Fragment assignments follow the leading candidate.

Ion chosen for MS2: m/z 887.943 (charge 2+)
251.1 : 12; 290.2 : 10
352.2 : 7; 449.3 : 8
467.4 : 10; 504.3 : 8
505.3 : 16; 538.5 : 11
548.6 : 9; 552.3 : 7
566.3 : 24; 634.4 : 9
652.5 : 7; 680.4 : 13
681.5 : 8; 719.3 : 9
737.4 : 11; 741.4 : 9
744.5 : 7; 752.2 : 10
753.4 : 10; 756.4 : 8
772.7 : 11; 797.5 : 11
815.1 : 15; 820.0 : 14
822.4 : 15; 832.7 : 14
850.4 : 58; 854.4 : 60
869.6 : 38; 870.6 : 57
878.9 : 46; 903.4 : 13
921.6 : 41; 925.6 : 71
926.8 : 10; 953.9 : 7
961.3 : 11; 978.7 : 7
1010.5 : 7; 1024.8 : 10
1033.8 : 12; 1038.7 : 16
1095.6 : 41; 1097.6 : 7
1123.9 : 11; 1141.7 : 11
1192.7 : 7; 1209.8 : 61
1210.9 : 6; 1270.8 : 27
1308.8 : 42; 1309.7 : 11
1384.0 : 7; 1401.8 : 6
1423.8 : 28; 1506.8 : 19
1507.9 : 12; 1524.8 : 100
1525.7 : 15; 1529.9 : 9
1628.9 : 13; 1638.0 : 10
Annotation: 251.1 -> b2, 352.2 -> b3, 449.3 -> b4-H2O, 467.4 -> b4, 505.3 -> y4, 548.6 -> y10++, 566.3 -> b5, 634.4 -> y5, 652.5 -> a6, 680.4 -> b6, 681.5 -> b6 isotope, 719.3 -> b7-H2O, 737.4 -> b7, 797.5 -> y6, 815.1 -> b15++, 850.4 -> b8, 854.4 -> y7, 878.9 -> precursor-H2O++, 921.6 -> b9, 925.6 -> y8, 926.8 -> y8 isotope, 978.7 -> b10, 1038.7 -> y9, 1095.6 -> y10, 1141.7 -> b11, 1192.7 -> y11-NH3, 1209.8 -> y11, 1210.9 -> y11 isotope, 1308.8 -> y12, 1309.7 -> y12 isotope, 1401.8 -> b13, 1423.8 -> y13, 1506.8 -> y14-H2O, 1507.9 -> y14-H2O isotope, 1524.8 -> y14, 1525.7 -> y14 isotope, 1628.9 -> b15, 1638.0 -> y15
Peptide matches:
1) HLTDVNGIAGYEMQVK | 99%
Modified residues: none
Molecular formula: C77H123N21O25S
Intensity explained: 71%
Backbone bonds with an ion: 14 of 15
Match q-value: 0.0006
Source protein: Glutamyl-aminopeptidase (NWMN_2354, A0A0H3KEZ7)
Observed mass: 1773.871 Da

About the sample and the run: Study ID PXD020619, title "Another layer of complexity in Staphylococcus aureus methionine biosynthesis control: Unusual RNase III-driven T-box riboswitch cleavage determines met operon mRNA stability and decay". The sample was sourced from Staphylococcus aureus subsp. aureus str. Newman. The sample: strain: Newman; material: cells; medium: chemically defined medium without methionine; treatment: methionine addition after methionine deprivation; dose: 10 mM methionine. The proteins had been digested by trypsin. The fragment scans are low resolution (about ±0.5 m/z).